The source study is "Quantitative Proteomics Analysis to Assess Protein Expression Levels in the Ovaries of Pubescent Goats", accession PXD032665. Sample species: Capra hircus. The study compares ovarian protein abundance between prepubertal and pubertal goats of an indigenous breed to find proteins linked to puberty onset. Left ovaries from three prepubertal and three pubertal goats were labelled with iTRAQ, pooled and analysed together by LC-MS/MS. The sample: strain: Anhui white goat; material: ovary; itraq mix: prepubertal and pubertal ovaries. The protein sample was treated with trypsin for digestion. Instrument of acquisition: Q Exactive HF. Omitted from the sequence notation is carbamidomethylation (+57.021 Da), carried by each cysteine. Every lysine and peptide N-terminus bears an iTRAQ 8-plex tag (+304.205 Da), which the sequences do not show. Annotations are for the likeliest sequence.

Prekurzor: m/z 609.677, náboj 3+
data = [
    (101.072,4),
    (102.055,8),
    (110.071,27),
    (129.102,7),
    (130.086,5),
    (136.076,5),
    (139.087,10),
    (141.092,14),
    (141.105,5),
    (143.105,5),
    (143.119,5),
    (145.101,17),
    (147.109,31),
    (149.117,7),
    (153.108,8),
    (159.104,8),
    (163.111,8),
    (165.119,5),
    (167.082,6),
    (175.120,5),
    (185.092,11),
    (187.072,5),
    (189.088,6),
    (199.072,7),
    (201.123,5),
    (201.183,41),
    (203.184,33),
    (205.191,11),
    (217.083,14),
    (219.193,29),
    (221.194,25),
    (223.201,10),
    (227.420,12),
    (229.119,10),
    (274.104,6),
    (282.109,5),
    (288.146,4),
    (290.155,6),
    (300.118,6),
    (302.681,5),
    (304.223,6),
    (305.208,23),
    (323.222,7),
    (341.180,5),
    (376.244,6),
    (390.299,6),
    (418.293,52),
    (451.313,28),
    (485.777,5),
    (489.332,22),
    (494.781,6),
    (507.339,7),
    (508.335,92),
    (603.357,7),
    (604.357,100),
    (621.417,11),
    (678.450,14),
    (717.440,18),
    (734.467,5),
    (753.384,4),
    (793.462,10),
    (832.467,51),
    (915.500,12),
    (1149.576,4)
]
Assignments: [(451.313, "y(1)"), (508.335, "y(2)"), (621.417, "y(3)"), (678.450, "y(4)"), (793.462, "y(5)"), (418.293, "b(1)"), (489.332, "b(2)"), (604.357, "b(3)"), (717.440, "b(4)"), (832.467, "b(5)"), (1149.576, "b(8)"), (915.500, "b(6)-H2O"), (390.299, "a(1)"), (305.208, "cleaved tag")]
Assignment: LADLDTTDGLGK (0.99)
Chemical formula: C65[13C]14H135N19[15N]2O27
Theoretical neutral mass: 1826.0247 Da
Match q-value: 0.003
Cleavage: one end was not made by the enzyme
Residues the ladder does not order: none